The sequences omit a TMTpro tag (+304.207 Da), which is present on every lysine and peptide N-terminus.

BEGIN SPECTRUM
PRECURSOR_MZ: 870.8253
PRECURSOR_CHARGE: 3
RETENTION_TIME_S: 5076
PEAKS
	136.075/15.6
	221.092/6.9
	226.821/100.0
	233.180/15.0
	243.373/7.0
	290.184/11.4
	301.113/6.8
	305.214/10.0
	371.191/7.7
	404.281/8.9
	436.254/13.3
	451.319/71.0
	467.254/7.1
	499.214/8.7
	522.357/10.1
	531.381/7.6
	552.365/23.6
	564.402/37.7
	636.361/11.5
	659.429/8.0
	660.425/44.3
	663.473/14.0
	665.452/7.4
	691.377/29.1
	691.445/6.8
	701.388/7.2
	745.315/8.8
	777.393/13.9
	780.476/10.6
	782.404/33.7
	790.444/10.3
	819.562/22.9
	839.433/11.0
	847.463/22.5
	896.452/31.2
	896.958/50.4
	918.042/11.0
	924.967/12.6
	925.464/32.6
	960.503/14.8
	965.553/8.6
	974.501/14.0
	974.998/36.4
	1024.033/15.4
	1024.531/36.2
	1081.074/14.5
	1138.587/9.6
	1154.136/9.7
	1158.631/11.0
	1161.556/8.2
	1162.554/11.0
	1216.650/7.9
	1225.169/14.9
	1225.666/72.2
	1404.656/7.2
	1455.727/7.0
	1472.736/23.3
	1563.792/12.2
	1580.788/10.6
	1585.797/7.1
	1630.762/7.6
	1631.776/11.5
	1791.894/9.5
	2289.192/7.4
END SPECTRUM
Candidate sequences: {"VEEDRPTLGFDIDGVVIK": "confident, 99%"}
Modified residues: only the fixed ones; Monoisotopic mass: 2609.4562 Da; Error: -0.8 ppm; Explained intensity: 35%; Bonds covered: 9 of 17; Precursor neutral mass: 2609.454 Da
Assigned peaks:
| m/z | ion |
|---|---|
| 451.319 | y1 |
| 896.958 | b13^2 iso1 |
| 564.402 | y2 |
| 1024.531 | b16^2 iso1 |
| 782.404 | b11^2 |
| 896.452 | b13^2 |
| 819.562 | y5 |
| 1024.033 | b16^2 |
| 974.501 | b15^2 |
| 663.473 | y3 |
| 777.393 | b4 |
| 924.967 | b14^2 |
| 1563.792 | b11 |
| 305.214 | tag ion |
| 1791.894 | b13 |
| 404.281 | b1 |
| 371.191 | int DGVV |
| 467.254 | b5^2 |
Apparently also in the isolation window: MPSAVGYQPTLAEEMGVLQER [z=3] - b4 691.377, y6 701.388, b5 790.444, b6 847.463, b8 1138.587, y10 1161.556, y13 1472.736

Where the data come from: Proteolytic enzyme: trypsin. Spectra were acquired on Orbitrap Fusion Lumos.